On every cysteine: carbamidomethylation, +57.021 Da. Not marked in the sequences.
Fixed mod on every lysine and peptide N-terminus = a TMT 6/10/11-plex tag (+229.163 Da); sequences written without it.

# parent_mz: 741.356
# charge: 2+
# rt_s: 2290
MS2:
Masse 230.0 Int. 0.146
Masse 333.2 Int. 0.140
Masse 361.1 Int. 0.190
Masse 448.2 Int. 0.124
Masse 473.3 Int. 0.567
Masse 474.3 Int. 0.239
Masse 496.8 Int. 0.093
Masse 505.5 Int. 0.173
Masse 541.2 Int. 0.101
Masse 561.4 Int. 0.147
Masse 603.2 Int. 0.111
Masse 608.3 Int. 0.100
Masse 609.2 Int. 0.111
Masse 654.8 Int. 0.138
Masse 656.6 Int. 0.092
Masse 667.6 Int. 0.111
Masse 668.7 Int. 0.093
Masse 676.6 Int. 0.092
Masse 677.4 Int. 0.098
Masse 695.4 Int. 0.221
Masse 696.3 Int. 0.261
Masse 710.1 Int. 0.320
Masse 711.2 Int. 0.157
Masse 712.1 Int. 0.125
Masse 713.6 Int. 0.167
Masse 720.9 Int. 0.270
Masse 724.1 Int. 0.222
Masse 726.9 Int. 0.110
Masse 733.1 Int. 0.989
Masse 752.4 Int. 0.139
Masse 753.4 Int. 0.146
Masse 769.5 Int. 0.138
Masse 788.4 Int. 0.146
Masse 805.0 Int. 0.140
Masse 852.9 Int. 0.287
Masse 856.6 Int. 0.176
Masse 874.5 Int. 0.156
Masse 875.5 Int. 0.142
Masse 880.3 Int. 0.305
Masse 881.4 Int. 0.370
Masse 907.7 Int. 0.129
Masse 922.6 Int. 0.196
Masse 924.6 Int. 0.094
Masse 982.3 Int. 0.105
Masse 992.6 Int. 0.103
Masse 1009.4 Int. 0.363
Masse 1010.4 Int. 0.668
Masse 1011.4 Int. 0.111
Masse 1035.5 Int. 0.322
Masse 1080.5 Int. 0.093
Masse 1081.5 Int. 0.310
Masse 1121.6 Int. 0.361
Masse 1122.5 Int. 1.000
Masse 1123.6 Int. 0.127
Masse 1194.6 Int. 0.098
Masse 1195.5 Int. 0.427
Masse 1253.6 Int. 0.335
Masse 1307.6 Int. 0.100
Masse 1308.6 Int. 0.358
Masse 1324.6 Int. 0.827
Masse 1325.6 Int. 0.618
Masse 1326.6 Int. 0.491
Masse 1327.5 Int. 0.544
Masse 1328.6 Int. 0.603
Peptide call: MSCSGQEANLR
Posterior probability: 99%
Other contenders: none
Elemental formula: C55[13C]4H101N18[15N]O21S2 | Share of listed intensity explained: 21% | Bonds covered: 10 of 10 | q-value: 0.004 | Observed mass: 1480.697 Da | Residues the ladder does not order: none
Annotated peaks: 333.2: a1; 361.1: b1; 448.2: b2; 473.3: y4; 474.3: y4 13C; 561.4: y10(2+); 608.3: b3; 677.4: b4-H2O; 695.4: b4; 752.4: b5; 874.5: y8; 880.3: b6; 1009.4: b7; 1080.5: b8; 1121.6: y10; 1194.6: b9; 1307.6: b10

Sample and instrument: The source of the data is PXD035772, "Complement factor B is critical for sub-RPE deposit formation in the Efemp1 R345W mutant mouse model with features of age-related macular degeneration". Sample origin: Mus musculus. The study tests whether alternative complement pathway factor B (Cfb) is needed for sub-RPE deposit formation in Efemp1 R345W knock-in mice, a model with features of age-related macular degeneration. Eye proteomes from aged mice of different genotypes were compared by TMT11 multiplexed quantitative proteomics. All runs are fractions of one pooled labelled sample. The enzyme used for digestion was trypsin. Measured on Orbitrap Fusion Lumos (CID). MS2 resolution: low (0.5 m/z tolerance).